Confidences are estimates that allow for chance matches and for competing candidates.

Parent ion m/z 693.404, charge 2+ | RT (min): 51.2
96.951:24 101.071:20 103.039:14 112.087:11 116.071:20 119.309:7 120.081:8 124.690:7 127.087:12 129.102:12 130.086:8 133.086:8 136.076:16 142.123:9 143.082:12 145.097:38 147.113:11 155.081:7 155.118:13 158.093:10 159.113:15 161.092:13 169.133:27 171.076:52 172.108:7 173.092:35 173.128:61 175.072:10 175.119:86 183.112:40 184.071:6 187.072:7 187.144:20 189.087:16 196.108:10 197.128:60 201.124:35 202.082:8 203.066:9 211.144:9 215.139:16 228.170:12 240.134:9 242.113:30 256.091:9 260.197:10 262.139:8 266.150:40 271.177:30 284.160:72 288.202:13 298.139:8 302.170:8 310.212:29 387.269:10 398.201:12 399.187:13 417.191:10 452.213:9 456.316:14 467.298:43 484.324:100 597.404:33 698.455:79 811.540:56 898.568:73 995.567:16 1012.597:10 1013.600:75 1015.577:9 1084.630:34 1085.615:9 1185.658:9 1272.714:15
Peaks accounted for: y1+ (175.12) | y2+ (288.20) | y3+ (387.27) | y4+ (484.32) | y5+ (597.40) | y6+ (698.46) | y7+ (811.54) | y8+ (898.57) | y9+ (1013.60) | y10+ (1084.63) | y12+ (1272.71) | b2+ (201.12) | b3+ (302.17) | y1-NH3+ (158.09) | y2-NH3+ (271.18) | y4-NH3+ (467.30) | b2-H2O+ (183.11) | b3-H2O+ (284.16) | a2+ (173.13) | internal TA-CO (145.10) | internal TA-H2O (155.08) | internal ST-CO (161.09) | internal PV-CO (169.13) | internal ST-H2O (171.08) | internal TA (173.09) | internal N(deam)S-CO (175.07) | internal AN(deam) (187.07) | internal LT-CO (187.14) | internal ST (189.09) | internal PV (197.13) | internal N(deam)S (203.07) | internal LP (211.14) | internal LT (215.14) | internal LPV (310.21) | imm. R-NH3 (112.09)
Top hit: ISTAN(deam)SLTLPVLR
Certainty: 99%
Modifications: deamidation on N5 | Calculated mass: 1384.7926 Da | Cleavages seen: 12 of 12 | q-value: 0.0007 | Order not shown by the fragments: none

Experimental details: Protease for the digest: trypsin. The experiment used HCD for fragmentation.